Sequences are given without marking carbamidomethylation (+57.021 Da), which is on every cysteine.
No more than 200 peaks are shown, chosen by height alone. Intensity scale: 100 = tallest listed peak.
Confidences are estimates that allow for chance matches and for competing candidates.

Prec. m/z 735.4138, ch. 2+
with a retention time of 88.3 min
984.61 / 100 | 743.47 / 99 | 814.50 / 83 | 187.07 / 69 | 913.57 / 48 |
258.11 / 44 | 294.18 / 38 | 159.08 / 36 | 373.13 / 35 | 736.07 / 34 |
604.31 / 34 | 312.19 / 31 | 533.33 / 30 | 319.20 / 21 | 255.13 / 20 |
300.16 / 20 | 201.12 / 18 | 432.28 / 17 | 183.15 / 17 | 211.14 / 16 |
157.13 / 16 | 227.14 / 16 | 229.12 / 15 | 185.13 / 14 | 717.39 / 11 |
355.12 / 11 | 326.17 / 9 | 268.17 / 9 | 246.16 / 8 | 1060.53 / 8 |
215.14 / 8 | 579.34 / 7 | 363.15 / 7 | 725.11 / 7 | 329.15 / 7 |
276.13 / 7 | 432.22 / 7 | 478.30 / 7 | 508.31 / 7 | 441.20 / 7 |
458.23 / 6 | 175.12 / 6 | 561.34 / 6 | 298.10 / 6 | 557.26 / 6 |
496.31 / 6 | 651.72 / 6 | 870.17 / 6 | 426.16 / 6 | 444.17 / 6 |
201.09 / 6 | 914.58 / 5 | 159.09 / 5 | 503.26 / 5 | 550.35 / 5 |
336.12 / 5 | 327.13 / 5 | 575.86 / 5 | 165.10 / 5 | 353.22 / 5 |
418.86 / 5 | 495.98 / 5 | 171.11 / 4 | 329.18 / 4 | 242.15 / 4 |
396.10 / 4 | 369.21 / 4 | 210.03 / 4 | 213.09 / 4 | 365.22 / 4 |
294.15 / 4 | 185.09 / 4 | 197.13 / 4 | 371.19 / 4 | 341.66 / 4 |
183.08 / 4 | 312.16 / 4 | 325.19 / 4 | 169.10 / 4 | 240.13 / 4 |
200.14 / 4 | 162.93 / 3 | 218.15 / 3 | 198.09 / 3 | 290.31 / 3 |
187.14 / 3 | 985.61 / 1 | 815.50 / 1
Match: GEADIAVAPLTLTAK
Probability: 0.99
Close rivals: -
PTMs: none
Elemental formula: C65H112N16O22
Precursor error: -0.5 ppm
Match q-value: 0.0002
Precursor neutral mass: 1468.813 Da
Residues whose order the peaks leave open: G1-E2, P9-L10, A14-K15
Fragment matches:
157.13	int IA-CO
159.08	a_2
169.10	int AP
171.11	int AV
183.08	int EA-H2O
183.15	int PL-CO
185.13	int IA
187.07	b_2
187.14	int LT-CO
197.13	int LT-H2O
200.14	y_2-H2O
201.09	int EA
201.12	y_2-NH3
211.14	int PL
215.14	int LT
218.15	y_2
229.12	int DI
242.15	int AVA
258.11	b_3
268.17	int VAP
294.18	int PLT-H2O
300.16	int ADI
312.19	int PLT
319.20	y_3
355.12	b_4-H2O
371.19	int ADIA
373.13	b_4
432.28	y_4
533.33	y_5
557.26	b_6
743.47	y_7
814.50	y_8
815.50	y_8 isotope
913.57	y_9
914.58	y_9 isotope
984.61	y_10
985.61	y_10 isotope

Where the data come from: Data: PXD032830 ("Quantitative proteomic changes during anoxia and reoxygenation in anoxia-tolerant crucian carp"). Recorded for this sample: organism: Carassius carassius. The proteins were cleaved with trypsin. Tandem mass spectra were obtained on Q Exactive.